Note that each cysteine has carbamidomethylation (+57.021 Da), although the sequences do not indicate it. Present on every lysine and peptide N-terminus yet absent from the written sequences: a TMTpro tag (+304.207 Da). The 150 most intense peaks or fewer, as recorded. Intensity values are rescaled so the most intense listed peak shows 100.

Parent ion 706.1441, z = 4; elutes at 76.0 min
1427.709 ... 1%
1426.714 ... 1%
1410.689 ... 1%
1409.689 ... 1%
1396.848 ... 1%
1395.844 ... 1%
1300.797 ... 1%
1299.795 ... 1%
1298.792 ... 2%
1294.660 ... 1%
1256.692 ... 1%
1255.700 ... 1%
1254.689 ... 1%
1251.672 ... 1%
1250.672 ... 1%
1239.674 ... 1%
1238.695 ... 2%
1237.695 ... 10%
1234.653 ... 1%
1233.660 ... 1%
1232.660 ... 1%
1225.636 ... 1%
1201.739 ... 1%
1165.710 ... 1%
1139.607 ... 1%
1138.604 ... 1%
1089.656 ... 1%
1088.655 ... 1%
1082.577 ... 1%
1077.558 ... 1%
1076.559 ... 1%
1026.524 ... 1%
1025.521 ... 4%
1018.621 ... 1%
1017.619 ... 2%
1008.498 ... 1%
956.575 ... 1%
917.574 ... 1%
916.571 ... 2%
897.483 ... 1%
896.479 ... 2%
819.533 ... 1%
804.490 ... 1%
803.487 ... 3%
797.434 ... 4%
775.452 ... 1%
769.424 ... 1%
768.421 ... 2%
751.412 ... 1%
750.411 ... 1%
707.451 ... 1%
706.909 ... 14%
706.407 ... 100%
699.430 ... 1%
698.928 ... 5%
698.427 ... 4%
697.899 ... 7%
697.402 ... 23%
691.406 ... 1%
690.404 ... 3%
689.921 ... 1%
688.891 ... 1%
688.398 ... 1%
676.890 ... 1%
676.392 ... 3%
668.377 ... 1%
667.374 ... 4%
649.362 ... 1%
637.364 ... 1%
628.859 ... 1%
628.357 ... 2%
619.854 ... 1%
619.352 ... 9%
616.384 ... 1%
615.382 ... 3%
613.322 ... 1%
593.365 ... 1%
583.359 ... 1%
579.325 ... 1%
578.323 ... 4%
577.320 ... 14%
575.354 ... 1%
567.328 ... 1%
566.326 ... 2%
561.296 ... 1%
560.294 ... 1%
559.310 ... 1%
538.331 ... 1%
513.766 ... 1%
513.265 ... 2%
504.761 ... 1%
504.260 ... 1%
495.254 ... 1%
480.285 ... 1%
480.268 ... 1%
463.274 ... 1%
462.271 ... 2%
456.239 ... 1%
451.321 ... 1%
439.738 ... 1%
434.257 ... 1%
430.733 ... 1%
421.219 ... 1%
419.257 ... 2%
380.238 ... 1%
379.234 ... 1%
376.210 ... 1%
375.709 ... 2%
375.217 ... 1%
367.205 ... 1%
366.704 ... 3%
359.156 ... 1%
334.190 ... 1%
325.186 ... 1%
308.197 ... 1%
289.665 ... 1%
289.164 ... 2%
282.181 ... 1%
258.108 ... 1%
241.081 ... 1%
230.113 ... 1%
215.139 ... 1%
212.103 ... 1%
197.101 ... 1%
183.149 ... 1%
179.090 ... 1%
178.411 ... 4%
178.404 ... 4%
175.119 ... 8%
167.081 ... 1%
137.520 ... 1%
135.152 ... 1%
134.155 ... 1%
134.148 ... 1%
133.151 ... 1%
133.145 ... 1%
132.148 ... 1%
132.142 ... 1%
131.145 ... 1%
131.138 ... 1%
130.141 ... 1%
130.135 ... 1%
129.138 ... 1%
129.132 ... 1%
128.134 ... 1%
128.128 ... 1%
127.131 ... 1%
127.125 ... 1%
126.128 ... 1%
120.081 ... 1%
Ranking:
1. NFTTQELSSNPPLATILIPPHAR: almost certain
Modified residues: only the fixed ones
Chemical formula: C121[13C]7H206N32[15N]2O37
Mass error: +0.5 ppm
Bonds covered: 19 of 22
Species: Homo sapiens
Neutral mass: 2820.547 Da
Peak identities:
- 120.081: imm. F
- 126.128: reporter
- 127.125: reporter
- 127.131: reporter
- 128.128: reporter
- 128.134: reporter
- 129.132: reporter
- 129.138: reporter
- 130.135: reporter
- 130.141: reporter
- 131.138: reporter
- 131.145: reporter
- 132.142: reporter
- 132.148: reporter
- 133.145: reporter
- 133.151: reporter
- 134.148: reporter
- 134.155: reporter
- 135.152: reporter
- 175.119: y1
- 282.181: internal-PLA
- 289.164: y5²⁺
- 289.665: y5²⁺ M+1
- 308.197: internal-PPL
- 359.156: internal-TQE
- 379.234: internal-PPLA
- 380.238: internal-PPLA M+1
- 419.257: b1
- 480.268: y4
- 480.285: internal-PPLAT
- 538.331: a2
- 560.294: y5-NH3
- 561.296: y5-NH3 M+1
- 566.326: b2
- 567.328: b2 M+1
- 577.320: y5
- 578.323: y5 M+1
- 579.325: y5 M+2
- 593.365: internal-PPLATI
- 649.362: b3-H2O
- 667.374: b3
- 668.377: b3 M+1
- 690.404: y6
- 691.406: y6 M+1
- 698.427: y13²⁺
- 698.928: y13²⁺ M+1
- 699.430: y13²⁺ M+2
- 750.411: b4-H2O
- 751.412: b4-H2O M+1
- 768.421: b4
- 769.424: b4 M+1
- 803.487: y7
- 804.490: y7 M+1
- 896.479: b5
- 897.483: b5 M+1
- 916.571: y8
- 917.574: y8 M+1
- 1008.498: b6-NH3
- 1017.619: y9
- 1018.621: y9 M+1
- 1025.521: b6
- 1026.524: b6 M+1
- 1088.655: y10
- 1089.656: y10 M+1
- 1138.604: b7
- 1139.607: b7 M+1
- 1201.739: y11
- 1225.636: b8
- 1294.660: b9-H2O
- 1298.792: y12
- 1299.795: y12 M+1
- 1300.797: y12 M+2
- 1395.844: y13
- 1396.848: y13 M+1
- 1409.689: b10-NH3
- 1410.689: b10-NH3 M+1
- 1426.714: b10
- 1427.709: b10 M+1

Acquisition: The sample material stems from Homo sapiens. Digestion was done with trypsin. How were the spectra acquired? On Orbitrap Fusion Lumos, using HCD.